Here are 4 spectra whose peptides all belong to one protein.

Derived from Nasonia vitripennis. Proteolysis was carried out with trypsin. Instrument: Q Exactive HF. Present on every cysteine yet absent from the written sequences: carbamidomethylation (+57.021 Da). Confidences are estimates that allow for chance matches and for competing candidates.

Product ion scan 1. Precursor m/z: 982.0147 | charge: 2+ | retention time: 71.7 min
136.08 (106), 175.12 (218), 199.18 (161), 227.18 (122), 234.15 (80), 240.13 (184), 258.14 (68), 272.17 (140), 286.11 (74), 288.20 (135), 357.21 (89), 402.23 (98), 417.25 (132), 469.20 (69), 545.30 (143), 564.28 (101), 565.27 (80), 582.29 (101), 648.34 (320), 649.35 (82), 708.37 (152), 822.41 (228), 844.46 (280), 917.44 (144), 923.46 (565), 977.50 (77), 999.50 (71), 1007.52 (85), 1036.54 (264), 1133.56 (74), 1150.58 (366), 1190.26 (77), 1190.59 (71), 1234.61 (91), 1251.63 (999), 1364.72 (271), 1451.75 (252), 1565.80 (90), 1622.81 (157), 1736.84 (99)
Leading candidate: LLNGNSITNLTNYQEIR (firm, 99%)
Labelled peaks: y10 = 1251.63; y7 = 923.46; y9 = 1150.58; y11 = 1364.72; y8 = 1036.54; y12 = 1451.75; y6 = 822.41; y1 = 175.12; a2 = 199.18; y14 = 1622.81; y5 = 708.37; y4 = 545.30; y2 = 288.20; y3 = 417.25; b2 = 227.18; imm(Y) = 136.08; b6-NH3 = 582.29; y10-NH3 = 1234.61; y13 = 1565.80; int(NGN) = 286.11; y9-NH3 = 1133.56

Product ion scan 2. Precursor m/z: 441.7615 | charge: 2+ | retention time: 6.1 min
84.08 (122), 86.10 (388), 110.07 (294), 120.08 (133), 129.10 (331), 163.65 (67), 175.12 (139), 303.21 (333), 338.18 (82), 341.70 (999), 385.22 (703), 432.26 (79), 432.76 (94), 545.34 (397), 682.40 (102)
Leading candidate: ISHLEKR (firm, 99%)
Labelled peaks: y5²⁺ = 341.70; y6²⁺ = 385.22; y4 = 545.34; imm(L/I) = 86.10; y2 = 303.21; imm(H) = 110.07; y1 = 175.12; imm(K-NH3) = 84.08; y5 = 682.40; precursor-H2O²⁺ = 432.76; b3 = 338.18; y3 = 432.26

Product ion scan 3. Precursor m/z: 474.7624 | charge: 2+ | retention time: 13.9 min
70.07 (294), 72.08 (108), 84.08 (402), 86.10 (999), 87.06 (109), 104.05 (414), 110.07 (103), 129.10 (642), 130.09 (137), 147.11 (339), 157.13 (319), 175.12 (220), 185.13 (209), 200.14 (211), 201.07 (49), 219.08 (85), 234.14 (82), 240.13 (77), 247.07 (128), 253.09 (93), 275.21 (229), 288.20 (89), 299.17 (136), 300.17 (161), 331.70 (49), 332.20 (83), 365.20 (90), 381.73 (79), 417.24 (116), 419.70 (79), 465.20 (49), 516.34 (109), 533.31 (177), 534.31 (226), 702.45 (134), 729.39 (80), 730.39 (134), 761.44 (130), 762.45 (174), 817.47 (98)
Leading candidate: MDSVIQKK (firm, 99%)
Labelled peaks: imm(L/I) = 86.10; y1-H2O = 129.10; imm(M) = 104.05; imm(K-NH3) = 84.08; y1 = 147.11; y2 = 275.21; y1-NH3 = 130.09; y6 = 702.45; b2 = 247.07; y4 = 516.34; imm(V) = 72.08; y7 = 817.47; a2 = 219.08

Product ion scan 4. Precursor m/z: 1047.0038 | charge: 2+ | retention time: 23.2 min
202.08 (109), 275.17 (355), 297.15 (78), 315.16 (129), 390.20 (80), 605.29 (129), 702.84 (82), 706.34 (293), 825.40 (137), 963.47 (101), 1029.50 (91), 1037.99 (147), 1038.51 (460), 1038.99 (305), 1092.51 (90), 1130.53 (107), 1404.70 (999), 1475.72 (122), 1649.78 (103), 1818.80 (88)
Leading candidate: NSIESSAPSKEASVTSQDGAK (firm, 99%)
Labelled peaks: y14 = 1404.70; precursor-NH3²⁺ = 1038.51; y3 = 275.17; y7 = 706.34; precursor-H2O²⁺ = 1037.99; y17²⁺ = 825.40; b3 = 315.16; y6 = 605.29; y15 = 1475.72; b2 = 202.08; b11 = 1130.53; y17 = 1649.78; y10 = 963.47; y11 = 1092.51; y14²⁺ = 702.84; y4 = 390.20; b3-H2O = 297.15

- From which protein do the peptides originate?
  Dynactin subunit 2 (100122883, A0A7M7PW04).

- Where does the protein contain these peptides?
  LLNGNSITNLTNYQEIR (152-168), NSIESSAPSKEASVTSQDGAK (183-203), ISHLEKR (226-232), MDSVIQKK (292-299).

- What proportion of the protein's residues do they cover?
  13% (53 of 404 residues).